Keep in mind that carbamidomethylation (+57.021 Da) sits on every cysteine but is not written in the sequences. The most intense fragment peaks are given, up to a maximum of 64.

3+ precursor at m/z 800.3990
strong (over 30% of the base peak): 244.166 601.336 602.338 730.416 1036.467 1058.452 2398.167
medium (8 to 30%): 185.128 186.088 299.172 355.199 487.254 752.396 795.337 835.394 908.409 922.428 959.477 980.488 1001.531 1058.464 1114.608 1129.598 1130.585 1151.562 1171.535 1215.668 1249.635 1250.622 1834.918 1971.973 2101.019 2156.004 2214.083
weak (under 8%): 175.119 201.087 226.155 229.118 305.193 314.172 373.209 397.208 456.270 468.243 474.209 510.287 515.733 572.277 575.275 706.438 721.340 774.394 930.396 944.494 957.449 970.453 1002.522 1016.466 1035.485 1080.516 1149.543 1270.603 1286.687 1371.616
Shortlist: unidentified
Observed mass: 2398.175 Da

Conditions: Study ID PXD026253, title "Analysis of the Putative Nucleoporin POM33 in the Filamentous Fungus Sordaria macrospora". The sample analysed here came from Sordaria macrospora. Conditions of this sample: material: mycelium; medium: biomalt maize medium (BMM), liquid; time: 3 days growth; extract: anti-TagRFP-T pulldown, in-gel tryptic digest. Proteolysis: trypsin. Spectrometer: Q Exactive HF. Multiply charged fragments may be listed at their singly charged m/z, since the data were charge-deconvoluted.